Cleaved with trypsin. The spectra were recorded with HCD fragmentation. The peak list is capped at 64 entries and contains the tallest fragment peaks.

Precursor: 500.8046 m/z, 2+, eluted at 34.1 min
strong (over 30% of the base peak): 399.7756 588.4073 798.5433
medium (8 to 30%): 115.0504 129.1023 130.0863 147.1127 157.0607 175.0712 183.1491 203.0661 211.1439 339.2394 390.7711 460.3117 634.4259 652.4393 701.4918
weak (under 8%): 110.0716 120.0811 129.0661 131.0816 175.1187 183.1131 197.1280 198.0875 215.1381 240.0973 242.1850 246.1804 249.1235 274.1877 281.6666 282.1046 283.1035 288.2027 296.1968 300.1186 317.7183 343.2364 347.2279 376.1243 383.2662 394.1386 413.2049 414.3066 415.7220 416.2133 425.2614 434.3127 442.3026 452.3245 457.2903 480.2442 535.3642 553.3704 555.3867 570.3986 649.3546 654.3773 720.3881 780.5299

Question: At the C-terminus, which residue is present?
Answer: Residue: lysine (K).

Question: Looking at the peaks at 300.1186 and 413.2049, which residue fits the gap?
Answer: Taking the difference yields 113.0863, in agreement with leucine or isoleucine (L/I), residue mass 113.0841.

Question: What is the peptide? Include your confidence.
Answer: SDPLKLTVK
P(correct): 99%

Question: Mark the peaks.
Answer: y7(2+) (399.7756) | y5 (588.4073) | y7 (798.5433) | int PL-CO (183.1491) | y1-H2O (129.1023) | y6 (701.4918) | y1 (147.1127) | b2 (203.0661) | y4 (460.3117) | y1-NH3 (130.0863) | int PLKLTV (652.4393) | a2 (175.0712) | y7-H2O(2+) (390.7711) | int PL (211.1439) | int PLK (339.2394) | y4-H2O (442.3026) | y3 (347.2279) | int PLKL (452.3245) | b3 (300.1186) | int PLKLT (553.3704) | y2 (246.1804) | y5-H2O (570.3986) | y8(2+) (457.2903) | b4 (413.2049) | y7-H2O (780.5299) | int LT (215.1381) | int LK (242.1850) | int KLT (343.2364) | b6 (654.3773) | b3-H2O (282.1046) | int LT-H2O (197.1280)

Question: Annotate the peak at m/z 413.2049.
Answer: The signal at m/z 413.2049 corresponds to b4, namely the first 4 residues (SDPL), charge 1+.

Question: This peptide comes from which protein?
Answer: Cell adhesion molecule CEACAM21 (CEACAM21, Q3KPI0), residues 225 to 233.

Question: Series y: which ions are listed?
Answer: y1, y2, y3, y4, y5, y6, y7 and y8.